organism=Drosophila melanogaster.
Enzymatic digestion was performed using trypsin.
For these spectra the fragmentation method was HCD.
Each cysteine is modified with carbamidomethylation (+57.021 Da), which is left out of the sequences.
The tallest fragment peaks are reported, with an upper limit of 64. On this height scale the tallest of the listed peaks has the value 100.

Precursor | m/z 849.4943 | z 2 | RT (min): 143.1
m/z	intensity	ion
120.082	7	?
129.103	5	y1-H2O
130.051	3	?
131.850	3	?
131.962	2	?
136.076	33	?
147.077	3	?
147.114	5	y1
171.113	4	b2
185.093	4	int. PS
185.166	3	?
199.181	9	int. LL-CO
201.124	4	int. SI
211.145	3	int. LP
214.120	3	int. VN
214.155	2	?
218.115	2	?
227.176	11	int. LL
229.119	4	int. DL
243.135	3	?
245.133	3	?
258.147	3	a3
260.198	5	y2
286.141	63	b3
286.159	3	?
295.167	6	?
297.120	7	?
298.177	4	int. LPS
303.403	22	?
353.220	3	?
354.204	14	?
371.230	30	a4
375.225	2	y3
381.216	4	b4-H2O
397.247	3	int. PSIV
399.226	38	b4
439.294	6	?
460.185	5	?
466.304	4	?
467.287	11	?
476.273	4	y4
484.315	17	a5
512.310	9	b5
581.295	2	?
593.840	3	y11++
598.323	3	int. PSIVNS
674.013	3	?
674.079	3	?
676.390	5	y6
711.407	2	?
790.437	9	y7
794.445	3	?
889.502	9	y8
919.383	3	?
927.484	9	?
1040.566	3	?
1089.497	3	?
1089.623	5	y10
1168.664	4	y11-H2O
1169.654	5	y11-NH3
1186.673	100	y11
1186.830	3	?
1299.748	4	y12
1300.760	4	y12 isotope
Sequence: LGDLLPSIVNSLTDLK, probability 99%
Calculated mass: 1696.9611 Da
Precursor mass error: +7.6 ppm
Explained intensity: 68%
Bond coverage: 12 of 15
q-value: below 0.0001
Organism: Drosophila melanogaster
Observed mass: 1696.974 Da